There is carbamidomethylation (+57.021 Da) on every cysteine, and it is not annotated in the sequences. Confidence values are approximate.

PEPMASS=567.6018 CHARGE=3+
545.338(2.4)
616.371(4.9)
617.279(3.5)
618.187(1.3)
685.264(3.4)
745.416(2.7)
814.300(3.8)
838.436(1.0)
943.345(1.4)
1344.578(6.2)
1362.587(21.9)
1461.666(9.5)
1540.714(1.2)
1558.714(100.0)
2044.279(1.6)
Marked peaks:
545.34 → y4+
616.37 → y5+ +A
745.42 → y6+ +E
617.28 → y10++
1362.59 → y11+ +E
1461.67 → y12+ +V
1558.71 → y13+ +P
1344.58 → y11-H2O+
1540.71 → y13-H2O+
685.26 → int(PVEEDD)
Ranking: {"AAPVEEDDEEAELRK": "99%"}
Calculated mass: 1699.7901 Da | Error: -3.8 ppm | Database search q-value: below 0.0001 | Protein match: Vacuolar-sorting protein SNF7 (PDIGIT_LOCUS726, A0A9W4U1I2) | Protein positions: 206-220 | Organism: Periconia digitata | Precursor neutral mass: 1699.784 Da

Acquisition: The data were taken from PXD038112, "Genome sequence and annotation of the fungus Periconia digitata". Sample organism: Periconia digitata. Recorded for this sample: strain: Y3 (CNCM I-4278); material: mycelium. Peptides were generated by digestion with trypsin. Spectra were acquired on timsTOF Pro.